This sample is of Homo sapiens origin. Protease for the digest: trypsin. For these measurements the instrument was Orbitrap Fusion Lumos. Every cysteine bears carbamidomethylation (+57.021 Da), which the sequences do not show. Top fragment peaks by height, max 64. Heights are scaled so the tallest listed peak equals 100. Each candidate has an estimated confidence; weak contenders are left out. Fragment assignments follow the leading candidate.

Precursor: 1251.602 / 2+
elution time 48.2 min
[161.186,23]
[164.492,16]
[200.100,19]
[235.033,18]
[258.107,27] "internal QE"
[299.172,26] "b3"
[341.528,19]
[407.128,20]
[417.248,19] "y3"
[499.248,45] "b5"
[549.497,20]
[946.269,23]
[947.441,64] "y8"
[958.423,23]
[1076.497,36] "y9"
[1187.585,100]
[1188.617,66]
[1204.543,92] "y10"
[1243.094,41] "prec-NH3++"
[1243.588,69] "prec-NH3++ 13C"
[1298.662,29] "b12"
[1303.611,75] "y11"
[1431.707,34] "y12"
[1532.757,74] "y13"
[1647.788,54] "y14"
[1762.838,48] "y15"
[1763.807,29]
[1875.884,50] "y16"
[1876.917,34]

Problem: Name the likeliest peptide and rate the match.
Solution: GLQEAQLDDTKVQEGSQEEELR
Assignment confidence: 99%
Not ruled out: none close

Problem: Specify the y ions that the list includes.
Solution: y3, y8, y9, y10, y11, y12, y13, y14, y15 and y16.

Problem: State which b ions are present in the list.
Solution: b3, b5 and b12.